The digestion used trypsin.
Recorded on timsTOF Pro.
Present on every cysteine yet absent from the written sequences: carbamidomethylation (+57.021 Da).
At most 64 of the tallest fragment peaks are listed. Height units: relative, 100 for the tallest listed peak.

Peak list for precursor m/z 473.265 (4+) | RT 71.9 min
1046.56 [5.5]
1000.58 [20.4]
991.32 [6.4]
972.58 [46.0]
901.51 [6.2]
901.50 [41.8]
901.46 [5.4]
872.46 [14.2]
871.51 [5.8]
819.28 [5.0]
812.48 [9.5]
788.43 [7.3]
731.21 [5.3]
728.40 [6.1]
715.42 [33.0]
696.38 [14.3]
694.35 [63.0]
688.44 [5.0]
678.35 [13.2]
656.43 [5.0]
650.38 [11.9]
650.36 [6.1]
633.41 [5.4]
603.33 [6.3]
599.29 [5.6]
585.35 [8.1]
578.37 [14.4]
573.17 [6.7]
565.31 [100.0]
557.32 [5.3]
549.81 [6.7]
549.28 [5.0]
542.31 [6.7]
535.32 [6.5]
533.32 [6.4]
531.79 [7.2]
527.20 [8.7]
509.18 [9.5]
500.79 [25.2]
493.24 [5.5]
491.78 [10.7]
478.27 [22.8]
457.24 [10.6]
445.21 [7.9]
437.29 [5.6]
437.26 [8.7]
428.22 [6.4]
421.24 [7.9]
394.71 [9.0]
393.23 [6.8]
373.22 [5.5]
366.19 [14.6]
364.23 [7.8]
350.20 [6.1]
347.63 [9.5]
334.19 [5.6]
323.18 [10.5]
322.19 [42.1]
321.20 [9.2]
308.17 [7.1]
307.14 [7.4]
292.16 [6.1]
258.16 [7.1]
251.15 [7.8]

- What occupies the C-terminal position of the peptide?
  Arginine (R).

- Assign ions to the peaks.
  HL internal 251.15, y2 322.19, b8+++ 334.19, HLL internal 364.23, y4 478.27, b8-H2O++ 491.78, b8++ 500.79, y5 565.31, b5 578.37, y6 694.35, b6 715.42, y8-H2O 872.46, b7 901.50, a8 972.58, b8 1000.58

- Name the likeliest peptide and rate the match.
  #1 LTHLLHWVPVESGVFR	99%

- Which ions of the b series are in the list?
  b5, b6, b7 and b8.